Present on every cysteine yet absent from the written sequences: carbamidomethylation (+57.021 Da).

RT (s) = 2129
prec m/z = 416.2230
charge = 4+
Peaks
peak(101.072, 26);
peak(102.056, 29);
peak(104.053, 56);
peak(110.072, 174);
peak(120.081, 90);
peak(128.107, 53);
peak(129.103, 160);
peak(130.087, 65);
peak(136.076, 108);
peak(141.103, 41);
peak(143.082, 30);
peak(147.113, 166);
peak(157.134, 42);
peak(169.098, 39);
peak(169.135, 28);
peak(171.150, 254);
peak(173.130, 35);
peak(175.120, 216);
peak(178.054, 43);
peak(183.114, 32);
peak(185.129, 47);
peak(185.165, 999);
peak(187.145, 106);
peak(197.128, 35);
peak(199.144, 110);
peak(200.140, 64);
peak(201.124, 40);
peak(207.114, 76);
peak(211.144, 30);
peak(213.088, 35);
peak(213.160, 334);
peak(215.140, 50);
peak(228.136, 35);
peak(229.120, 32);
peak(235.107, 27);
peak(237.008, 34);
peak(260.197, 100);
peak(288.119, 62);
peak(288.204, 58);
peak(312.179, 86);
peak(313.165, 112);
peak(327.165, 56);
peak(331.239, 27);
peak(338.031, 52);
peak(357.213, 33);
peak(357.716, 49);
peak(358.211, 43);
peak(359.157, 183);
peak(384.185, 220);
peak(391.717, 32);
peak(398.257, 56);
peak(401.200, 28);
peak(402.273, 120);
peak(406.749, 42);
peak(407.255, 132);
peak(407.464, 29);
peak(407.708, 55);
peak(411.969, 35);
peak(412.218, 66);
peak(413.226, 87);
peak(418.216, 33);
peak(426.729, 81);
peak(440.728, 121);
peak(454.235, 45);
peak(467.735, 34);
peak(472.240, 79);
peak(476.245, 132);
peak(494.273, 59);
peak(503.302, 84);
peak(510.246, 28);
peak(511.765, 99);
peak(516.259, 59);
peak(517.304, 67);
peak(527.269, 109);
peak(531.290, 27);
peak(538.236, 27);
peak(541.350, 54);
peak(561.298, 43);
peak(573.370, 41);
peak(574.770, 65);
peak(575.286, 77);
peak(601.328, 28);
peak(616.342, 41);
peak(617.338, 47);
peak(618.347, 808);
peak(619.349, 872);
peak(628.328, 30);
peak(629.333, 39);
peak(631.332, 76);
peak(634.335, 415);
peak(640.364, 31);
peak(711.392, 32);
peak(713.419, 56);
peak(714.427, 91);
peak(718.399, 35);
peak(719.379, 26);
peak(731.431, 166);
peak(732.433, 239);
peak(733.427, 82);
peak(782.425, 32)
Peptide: MRIN[Deamidated]HNIAALNTHR 0.95
Mods: deamidation on N4 | Chemical formula: C69H116N26O20S | Theoretical neutral mass: 1660.8580 Da | Precursor error: +2.9 ppm | Bond coverage: 11 of 13 | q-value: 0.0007 | Protein match: Flagellin (KB449_35815, A0ABT6TU15)
Explained peaks:
y1 175.120
y2 312.179
y3 413.226
y3++ 207.114
y4 527.269
y6 711.392
y7 782.425
y7++ 391.717
y11++ 631.332
b3++ 201.124
b4 516.259
b5++ 327.165
b6++ 384.185
b7++ 440.728
b8++ 476.245
b9++ 511.765
y4-NH3 510.246
b8-NH3++ 467.735
precursor-NH3++++ 411.969
immonium M 104.053
immonium H 110.072
precursor-NH3++++ isotope 412.218

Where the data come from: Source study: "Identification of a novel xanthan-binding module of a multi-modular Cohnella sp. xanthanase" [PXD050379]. This sample is of Cohnella sp. origin. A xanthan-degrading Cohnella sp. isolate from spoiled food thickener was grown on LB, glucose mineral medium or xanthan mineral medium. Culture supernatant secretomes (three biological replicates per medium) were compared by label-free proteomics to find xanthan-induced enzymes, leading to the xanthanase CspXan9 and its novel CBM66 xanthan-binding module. Proteolysis was carried out with trypsin. Spectra were recorded on Q Exactive HF using HCD fragmentation.